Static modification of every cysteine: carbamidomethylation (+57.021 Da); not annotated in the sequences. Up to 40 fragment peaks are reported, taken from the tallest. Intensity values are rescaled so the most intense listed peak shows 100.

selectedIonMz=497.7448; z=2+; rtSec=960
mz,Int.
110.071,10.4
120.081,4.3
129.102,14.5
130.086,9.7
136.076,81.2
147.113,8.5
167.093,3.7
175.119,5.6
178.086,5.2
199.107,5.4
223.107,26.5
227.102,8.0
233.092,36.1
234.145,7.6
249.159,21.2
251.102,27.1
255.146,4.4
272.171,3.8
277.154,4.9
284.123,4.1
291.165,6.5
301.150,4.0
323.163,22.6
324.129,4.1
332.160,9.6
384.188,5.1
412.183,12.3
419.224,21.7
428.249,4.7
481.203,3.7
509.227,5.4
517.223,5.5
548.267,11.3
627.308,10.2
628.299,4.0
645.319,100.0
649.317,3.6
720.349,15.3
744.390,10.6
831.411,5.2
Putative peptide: YSVPEGQSK
Posterior probability: 99%
Alternatives: n/a
Modifications: none
Monoisotopic mass: 993.4767 Da
Error: -1.7 ppm
Intensity explained: 77%
Bonds covered: 6 of 8
Protein's organism: Homo sapiens
Order not shown by the fragments: Y1-S2, G6-Q7
Marked peaks:
y1-H2O 129.102
y1-NH3 130.086
imm Y 136.076
y1 147.113
internal PE-CO 199.107
a2 223.107
internal PE 227.102
b2-H2O 233.092
y2 234.145
b2 251.102
internal PEG 284.123
y6²⁺ 323.163
b3-H2O 332.160
internal PEGQ 412.183
y4 419.224
y5 548.267
y6-H2O 627.308
y6-NH3 628.299
y6 645.319
y7 744.390

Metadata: This sample is of Homo sapiens origin. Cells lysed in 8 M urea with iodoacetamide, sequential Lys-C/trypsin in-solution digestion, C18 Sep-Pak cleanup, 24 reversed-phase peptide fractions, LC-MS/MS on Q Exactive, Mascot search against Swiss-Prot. Sample conditions: run type: fraction series; strain: MHCC97H; material: cells; health: hepatocellular carcinoma; method: Q Exactive, data-dependent LC-MS/MS. The experiment used HCD for fragmentation.